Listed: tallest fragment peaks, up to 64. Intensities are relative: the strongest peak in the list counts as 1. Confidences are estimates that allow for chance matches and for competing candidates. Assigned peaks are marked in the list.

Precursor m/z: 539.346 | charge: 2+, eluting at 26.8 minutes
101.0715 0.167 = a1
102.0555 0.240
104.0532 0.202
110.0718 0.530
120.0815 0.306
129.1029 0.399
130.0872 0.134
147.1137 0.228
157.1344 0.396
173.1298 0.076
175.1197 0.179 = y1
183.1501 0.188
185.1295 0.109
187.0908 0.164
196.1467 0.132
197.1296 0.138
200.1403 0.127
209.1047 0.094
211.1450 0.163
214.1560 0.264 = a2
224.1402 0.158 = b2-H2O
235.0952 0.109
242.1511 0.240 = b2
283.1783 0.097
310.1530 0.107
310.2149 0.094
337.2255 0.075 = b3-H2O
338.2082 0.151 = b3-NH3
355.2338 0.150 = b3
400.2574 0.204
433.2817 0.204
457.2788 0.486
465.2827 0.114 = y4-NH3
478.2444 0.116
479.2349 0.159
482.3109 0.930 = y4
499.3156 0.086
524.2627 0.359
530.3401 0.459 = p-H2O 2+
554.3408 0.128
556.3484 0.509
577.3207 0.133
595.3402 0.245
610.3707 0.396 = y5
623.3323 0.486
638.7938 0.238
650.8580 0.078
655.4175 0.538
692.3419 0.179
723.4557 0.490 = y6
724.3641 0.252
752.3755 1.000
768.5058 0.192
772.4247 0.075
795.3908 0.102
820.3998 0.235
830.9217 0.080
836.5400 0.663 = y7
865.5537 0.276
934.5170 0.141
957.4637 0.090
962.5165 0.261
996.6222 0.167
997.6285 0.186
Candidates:
* QLLLQPPLR (99%)
Mods: none
Theoretical neutral mass: 1076.6706 Da
Intensity explained: 28%
Backbone bonds with an ion: 5 of 8
Organism: Acididesulfobacillus acetoxydans
Likely co-fragmented peptide: RYFGVEPLVVGPGVK [z=3] - y1 147.1137, y4 400.2574, y5 457.2788, b4 524.2627, y6 556.3484, b5 623.3323, y7 655.4175, b6 752.3755, y8 768.5058, y9 865.5537, b8 962.5165

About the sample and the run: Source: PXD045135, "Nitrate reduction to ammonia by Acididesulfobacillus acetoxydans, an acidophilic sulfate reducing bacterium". organism=Acididesulfobacillus acetoxydans. Sample details: strain: DSM 29876; material: cells; medium: anoxic basal medium with glycerol and yeast extract; time: mid-exponential phase; treatment: sulfate as electron acceptor (20 mM sulfate). Digestion of the proteins employed trypsin. MS2 spectra: HCD, acquired on Orbitrap Exploris 480.